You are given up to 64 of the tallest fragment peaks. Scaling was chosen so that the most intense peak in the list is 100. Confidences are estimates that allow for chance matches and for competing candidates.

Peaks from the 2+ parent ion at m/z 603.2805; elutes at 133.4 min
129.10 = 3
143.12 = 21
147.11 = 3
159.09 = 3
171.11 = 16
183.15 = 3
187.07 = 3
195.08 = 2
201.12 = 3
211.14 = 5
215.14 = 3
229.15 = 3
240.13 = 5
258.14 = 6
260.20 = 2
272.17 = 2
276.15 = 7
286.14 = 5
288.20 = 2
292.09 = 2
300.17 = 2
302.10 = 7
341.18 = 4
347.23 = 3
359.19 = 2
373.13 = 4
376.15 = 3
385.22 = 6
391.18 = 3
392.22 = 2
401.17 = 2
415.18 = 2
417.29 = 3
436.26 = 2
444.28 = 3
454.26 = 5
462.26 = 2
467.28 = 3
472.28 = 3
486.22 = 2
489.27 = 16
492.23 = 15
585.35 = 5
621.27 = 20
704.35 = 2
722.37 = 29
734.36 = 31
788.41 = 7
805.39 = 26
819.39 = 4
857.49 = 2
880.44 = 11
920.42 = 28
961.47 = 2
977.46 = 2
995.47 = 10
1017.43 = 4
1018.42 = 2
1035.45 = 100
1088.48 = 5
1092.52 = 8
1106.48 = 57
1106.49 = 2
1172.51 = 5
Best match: VADDALETDEK
Confidence: very high
Runners-up: n/a
Modifications: none
Molecular formula: C49H80N12O23
Mass error: +0.4 ppm
Explained intensity: 67%
Cleavages seen: 10 of 10
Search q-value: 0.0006
Measured neutral mass: 1204.546 Da
Termini: one end was not made by the enzyme
Order taken from the database: none
Interpreted peaks:
129.10 = 3 y1-H2O
143.12 = 21 a2
147.11 = 3 y1
159.09 = 3 none
171.11 = 16 b2
183.15 = 3 none
187.07 = 3 int. AD
195.08 = 2 none
201.12 = 3 none
211.14 = 5 none
215.14 = 3 none
229.15 = 3 none
240.13 = 5 none
258.14 = 6 a3
260.20 = 2 none
272.17 = 2 none
276.15 = 7 y2
286.14 = 5 b3
288.20 = 2 none
292.09 = 2 none
300.17 = 2 none
302.10 = 7 int. ADD
341.18 = 4 none
347.23 = 3 none
359.19 = 2 none
373.13 = 4 int. ADDA
376.15 = 3 none
385.22 = 6 none
391.18 = 3 y3
392.22 = 2 none
401.17 = 2 b4
415.18 = 2 int. DDAL
417.29 = 3 none
436.26 = 2 none
444.28 = 3 none
454.26 = 5 none
462.26 = 2 none
467.28 = 3 none
472.28 = 3 none
486.22 = 2 none
489.27 = 16 none
492.23 = 15 y4
585.35 = 5 none
621.27 = 20 y5
704.35 = 2 none
722.37 = 29 none
734.36 = 31 y6
788.41 = 7 none
805.39 = 26 y7
819.39 = 4 none
857.49 = 2 none
880.44 = 11 none
920.42 = 28 y8
961.47 = 2 none
977.46 = 2 none
995.47 = 10 none
1017.43 = 4 y9-H2O
1018.42 = 2 y9-NH3
1035.45 = 100 y9
1088.48 = 5 y10-H2O
1092.52 = 8 none
1106.48 = 57 y10
1106.49 = 2 none
1172.51 = 5 none

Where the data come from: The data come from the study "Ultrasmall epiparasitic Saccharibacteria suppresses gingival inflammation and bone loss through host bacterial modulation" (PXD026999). Sample source (organism): Schaalia odontolytica. The study asks how association with the ultrasmall epibiont Saccharibacteria (TM7) changes its host bacterium Schaalia odontolytica XH001 and its ability to induce periodontal inflammation. Cell wall proteomes of XH001 cultures with and without the TM7 epibiont (5 biological replicates each) were compared by nanoLC-MS/MS. Proteolysis: trypsin. Measurements were performed with Orbitrap Fusion as the instrument.